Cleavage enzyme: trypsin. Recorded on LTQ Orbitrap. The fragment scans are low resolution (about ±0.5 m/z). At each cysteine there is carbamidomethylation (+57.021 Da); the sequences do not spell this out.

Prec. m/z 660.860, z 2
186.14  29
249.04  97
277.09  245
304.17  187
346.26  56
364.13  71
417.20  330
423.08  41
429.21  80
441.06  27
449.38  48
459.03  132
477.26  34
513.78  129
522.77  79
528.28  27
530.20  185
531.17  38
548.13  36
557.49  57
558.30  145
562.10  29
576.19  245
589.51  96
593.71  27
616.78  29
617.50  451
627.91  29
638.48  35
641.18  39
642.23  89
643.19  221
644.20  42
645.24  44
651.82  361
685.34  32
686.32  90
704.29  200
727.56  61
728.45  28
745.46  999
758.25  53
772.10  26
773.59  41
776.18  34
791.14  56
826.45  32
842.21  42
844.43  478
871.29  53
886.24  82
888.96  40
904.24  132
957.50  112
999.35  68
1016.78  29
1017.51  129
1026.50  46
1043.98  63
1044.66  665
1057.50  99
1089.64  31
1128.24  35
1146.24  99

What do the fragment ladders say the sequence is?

A neutral mass of 1319.705 Da follows from the precursor at m/z 660.860 with charge 2+.

y series read C-terminus first; origin at water plus a proton (19.018):
y2 304.17: +285.15 = a gap consistent with E + R, or V + W
y3 417.20: +113.03 = L/I
y4 530.20: +113.00 = L/I
y5 617.50: +87.30 = S
y6 745.46: +127.96 = K/Q
y7 844.43: +98.97 = V
y8 957.50: +113.07 = L/I
y9 1044.66: +87.16 = S
Interval from the last y ion to the full peptide (MH+): 276.05 = a gap consistent with E + F, or E + M(+15.99), or L/I + Y

Beginning at a proton (1.007), read the b ions from the N-terminus:
b2 277.09: +276.08 = a gap consistent with E + F, or E + M(+15.99), or L/I + Y
b3 364.13: +87.04 = S
b4 477.26: +113.13 = L/I
b5 576.19: +98.93 = V
b6 704.29: +128.10 = K/Q
b8 904.24: +199.95 = a gap consistent with A + E, or L/I + S, or T + V
b9 1017.51: +113.27 = L/I
Going from the last b ion to the whole peptide (MH+ minus water): 285.19 = a gap consistent with E + R, or V + W

So far the sequence reads [gap 276.08]SLV(K/Q)SLL[gap 285.15], with masses in place of the unread parts. Read L as L or I.

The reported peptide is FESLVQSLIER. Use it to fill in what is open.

276.08 Da is FE, whose residues add up to 276.111.
285.15 Da is ER, whose residues add up to 285.144.
Total: 1319.709 Da calculated, 1319.705 Da from the precursor.

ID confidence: secure, 99%
Peak identities:
mz,ion
249.04,a2
277.09,b2
304.17,y2
346.26,b3-H2O
364.13,b3
417.20,y3
459.03,b4-H2O
477.26,b4
513.78,y9-H2O(2+)
522.77,y9(2+)
530.20,y4
531.17,y4 M+1
558.30,b5-H2O
576.19,b5
617.50,y5
651.82,prec-H2O(2+)
686.32,b6-H2O
704.29,b6
745.46,y6
826.45,y7-H2O
844.43,y7
886.24,b8-H2O
904.24,b8
957.50,y8
999.35,b9-H2O
1017.51,b9
1026.50,y9-H2O
1044.66,y9